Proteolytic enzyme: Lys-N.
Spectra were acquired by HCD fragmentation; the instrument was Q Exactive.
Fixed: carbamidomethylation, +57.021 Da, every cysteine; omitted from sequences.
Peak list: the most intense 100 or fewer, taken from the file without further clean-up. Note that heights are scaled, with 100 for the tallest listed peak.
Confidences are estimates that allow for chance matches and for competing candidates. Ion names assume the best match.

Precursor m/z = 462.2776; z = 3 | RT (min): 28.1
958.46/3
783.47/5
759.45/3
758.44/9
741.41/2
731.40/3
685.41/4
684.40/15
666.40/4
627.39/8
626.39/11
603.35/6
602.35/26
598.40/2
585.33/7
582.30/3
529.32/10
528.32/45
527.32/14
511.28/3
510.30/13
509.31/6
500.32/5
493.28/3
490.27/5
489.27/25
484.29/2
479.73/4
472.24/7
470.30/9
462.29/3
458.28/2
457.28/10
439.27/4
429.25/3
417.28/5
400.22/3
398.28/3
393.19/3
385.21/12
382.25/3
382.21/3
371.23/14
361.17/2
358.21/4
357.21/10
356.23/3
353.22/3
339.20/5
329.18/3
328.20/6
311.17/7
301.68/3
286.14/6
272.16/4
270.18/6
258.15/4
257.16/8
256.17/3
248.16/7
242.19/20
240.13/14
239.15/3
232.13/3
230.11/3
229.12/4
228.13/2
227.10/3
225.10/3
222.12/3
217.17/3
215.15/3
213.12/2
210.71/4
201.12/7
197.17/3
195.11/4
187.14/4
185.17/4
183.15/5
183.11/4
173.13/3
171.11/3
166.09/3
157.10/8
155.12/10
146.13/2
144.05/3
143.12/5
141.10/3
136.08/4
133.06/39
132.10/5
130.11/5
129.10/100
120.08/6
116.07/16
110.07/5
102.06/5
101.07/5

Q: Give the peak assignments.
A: 101.07 -> imm. Q, 102.06 -> imm. E, 120.08 -> b2-H2O^2+, 133.06 -> y1, 228.13 -> internal AVG, 232.13 -> y2, 239.15 -> b2-H2O, 240.13 -> b2-NH3, 256.17 -> internal VGV, 257.16 -> b2, 270.18 -> internal VAV, 272.16 -> internal TVA, 301.68 -> y5^2+, 311.17 -> internal QTV-H2O, 329.18 -> internal QTV, 339.20 -> internal KEV-H2O, 353.22 -> internal IKE-H2O, 357.21 -> internal KEV, 358.21 -> b3, 361.17 -> y3, 371.23 -> internal IKE, 398.28 -> internal GVIK, 400.22 -> internal QTVA, 439.27 -> b4-H2O, 457.28 -> b4, 458.28 -> b4 M+1, 470.30 -> internal VIKE, 472.24 -> y4-NH3, 489.27 -> y4, 490.27 -> y4 M+1, 500.32 -> a5, 510.30 -> b5-H2O, 511.28 -> b5-NH3, 528.32 -> b5, 529.32 -> b5 M+1, 585.33 -> y5-NH3, 602.35 -> y5, 603.35 -> y5 M+1, 666.40 -> b7-H2O, 684.40 -> b7, 685.41 -> b7 M+1, 741.41 -> y7-NH3, 758.44 -> y7, 759.45 -> y7 M+1, 783.47 -> b8

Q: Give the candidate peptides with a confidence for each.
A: KQTVAVGVIKEVN 99%

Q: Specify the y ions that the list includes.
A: y1, y2, y3, y4, y5 and y7.

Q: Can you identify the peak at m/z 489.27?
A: m/z 489.27 represents y4, namely the last 4 residues (KEVN), charge 1+.

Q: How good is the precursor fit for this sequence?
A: Theoretical m/z 462.2768; mass error +1.7 ppm.